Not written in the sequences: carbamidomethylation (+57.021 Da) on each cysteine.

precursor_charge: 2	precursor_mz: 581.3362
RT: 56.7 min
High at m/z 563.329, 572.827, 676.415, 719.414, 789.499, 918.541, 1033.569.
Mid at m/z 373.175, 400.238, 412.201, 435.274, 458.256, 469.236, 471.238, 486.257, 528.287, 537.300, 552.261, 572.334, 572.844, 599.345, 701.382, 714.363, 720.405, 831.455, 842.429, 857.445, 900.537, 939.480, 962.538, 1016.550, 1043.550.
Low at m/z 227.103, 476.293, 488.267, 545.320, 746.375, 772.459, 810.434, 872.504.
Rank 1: KDELLQFLR
Assignment confidence: 0.99
PTMs: none; Chemical formula: C53H88N14O15; Calculated monoisotopic mass: 1160.6554 Da; Error: +2.1 ppm; Matched intensity: 70%; Neutral mass: 1160.658 Da; Order not shown by the fragments: F7-R9
Peak assignments: 1033.57 -> y8, 676.42 -> y5, 918.54 -> y7, 563.33 -> y4, 789.50 -> y6, 572.83 -> precursor-NH3++, 435.27 -> y3, 572.33 -> precursor-H2O++, 857.45 -> b7-NH3, 900.54 -> y7-H2O, 1016.55 -> y8-NH3, 486.26 -> b4, 373.18 -> b3, 599.35 -> b5, 545.32 -> y4-H2O, 227.10 -> b2-NH3

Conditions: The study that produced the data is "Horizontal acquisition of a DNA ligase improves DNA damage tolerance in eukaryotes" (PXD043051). The sample under study is from Adineta vaga. Recorded for this sample: material: whole animal soluble protein extract. Digestion of the proteins employed trypsin. Tandem mass spectra were obtained on timsTOF Pro.